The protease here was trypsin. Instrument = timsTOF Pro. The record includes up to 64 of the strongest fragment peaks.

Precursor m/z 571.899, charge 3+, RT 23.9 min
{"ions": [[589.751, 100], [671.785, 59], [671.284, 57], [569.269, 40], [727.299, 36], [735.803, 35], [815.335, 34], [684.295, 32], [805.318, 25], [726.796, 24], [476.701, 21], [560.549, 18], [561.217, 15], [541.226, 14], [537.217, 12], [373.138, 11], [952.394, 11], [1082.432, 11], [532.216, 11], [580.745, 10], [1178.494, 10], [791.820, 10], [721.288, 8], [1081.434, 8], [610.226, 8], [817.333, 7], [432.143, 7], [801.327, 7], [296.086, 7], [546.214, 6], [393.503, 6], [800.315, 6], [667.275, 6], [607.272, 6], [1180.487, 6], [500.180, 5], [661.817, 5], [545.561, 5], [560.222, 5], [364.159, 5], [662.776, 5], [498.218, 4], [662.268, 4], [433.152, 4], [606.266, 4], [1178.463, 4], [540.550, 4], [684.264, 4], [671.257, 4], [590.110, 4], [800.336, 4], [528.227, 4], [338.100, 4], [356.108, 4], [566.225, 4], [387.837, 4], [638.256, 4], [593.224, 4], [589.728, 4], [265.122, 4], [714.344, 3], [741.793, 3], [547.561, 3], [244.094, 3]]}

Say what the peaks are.
569.269 is y5 | 684.295 is y6 | 815.335 is y7 | 952.394 is y8 | 476.701 is y8^2+ | 1081.434 is y9 | 541.226 is y9^2+ | 1178.494 is y10 | 589.751 is y10^2+ | 671.284 is y11^2+ | 735.803 is y12^2+ | 800.315 is y13^2+ | 244.094 is b2 | 373.138 is b3 | 667.275 is y6-NH3 | 532.216 is y9-H2O^2+ | 580.745 is y10-H2O^2+ | 662.268 is y11-H2O^2+ | 662.776 is y11-NH3^2+ | 726.796 is y12-H2O^2+ | 727.299 is y12-NH3^2+ | 791.820 is y13-NH3^2+ | 356.108 is b3-NH3 | 566.225 is precursor-NH3^3+ | 610.226 is int. PEHMD | 671.785 is y11^2+ iso1

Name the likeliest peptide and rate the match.
1) NEEYPEHMDGSYSR - 0.99

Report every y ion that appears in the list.
y5, y6, y7, y8, y9, y10, y11, y12 and y13.